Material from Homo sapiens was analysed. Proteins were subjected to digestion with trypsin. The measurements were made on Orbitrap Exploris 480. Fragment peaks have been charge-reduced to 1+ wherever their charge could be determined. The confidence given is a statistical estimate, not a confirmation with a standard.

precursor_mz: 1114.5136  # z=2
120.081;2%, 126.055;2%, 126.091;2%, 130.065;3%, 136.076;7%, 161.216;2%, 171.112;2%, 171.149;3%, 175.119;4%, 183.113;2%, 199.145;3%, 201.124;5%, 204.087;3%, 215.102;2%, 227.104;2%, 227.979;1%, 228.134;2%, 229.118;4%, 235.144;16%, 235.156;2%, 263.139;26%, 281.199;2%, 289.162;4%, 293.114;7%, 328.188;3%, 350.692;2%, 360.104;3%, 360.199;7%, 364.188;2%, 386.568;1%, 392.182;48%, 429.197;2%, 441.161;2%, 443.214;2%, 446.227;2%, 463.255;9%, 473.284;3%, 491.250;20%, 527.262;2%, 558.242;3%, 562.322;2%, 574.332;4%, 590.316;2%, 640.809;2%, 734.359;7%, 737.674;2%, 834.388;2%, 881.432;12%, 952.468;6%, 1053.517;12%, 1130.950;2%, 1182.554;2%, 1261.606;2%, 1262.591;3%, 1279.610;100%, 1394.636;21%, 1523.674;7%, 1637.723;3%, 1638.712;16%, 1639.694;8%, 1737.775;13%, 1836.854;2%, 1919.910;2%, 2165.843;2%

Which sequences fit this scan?
VYEVVN(deam)EDPETAFC(cam)TLANR (99%)

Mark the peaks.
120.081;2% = imm. F, 126.055;2% = none, 126.091;2% = none, 130.065;3% = none, 136.076;7% = imm. Y, 161.216;2% = none, 171.112;2% = none, 171.149;3% = internal-VV-CO, 175.119;4% = y1, 183.113;2% = none, 199.145;3% = internal-VV, 201.124;5% = internal-EV-CO, 204.087;3% = none, 215.102;2% = internal-VN(deam), 227.104;2% = internal-PE, 227.979;1% = none, 228.134;2% = none, 229.118;4% = internal-EV, 235.144;16% = a2, 235.156;2% = none, 263.139;26% = b2, 281.199;2% = none, 289.162;4% = y2, 293.114;7% = internal-YE, 328.188;3% = internal-EVV, 350.692;2% = none, 360.104;3% = internal-N(deam)ED, 360.199;7% = y3, 364.188;2% = a3, 386.568;1% = none, 392.182;48% = b3, 429.197;2% = none, 441.161;2% = none, 443.214;2% = internal-EVVN(deam), 446.227;2% = none, 463.255;9% = a4, 473.284;3% = y4, 491.250;20% = b4, 527.262;2% = y9²⁺, 558.242;3% = none, 562.322;2% = a5, 574.332;4% = y5, 590.316;2% = b5, 640.809;2% = none, 734.359;7% = y6, 737.674;2% = none, 834.388;2% = b7, 881.432;12% = y7, 952.468;6% = y8, 1053.517;12% = y9, 1130.950;2% = none, 1182.554;2% = y10, 1261.606;2% = y11-H2O, 1262.591;3% = y11-NH3, 1279.610;100% = y11, 1394.636;21% = y12, 1523.674;7% = y13, 1637.723;3% = none, 1638.712;16% = y14, 1639.694;8% = none, 1737.775;13% = y15, 1836.854;2% = y16, 1919.910;2% = none, 2165.843;2% = none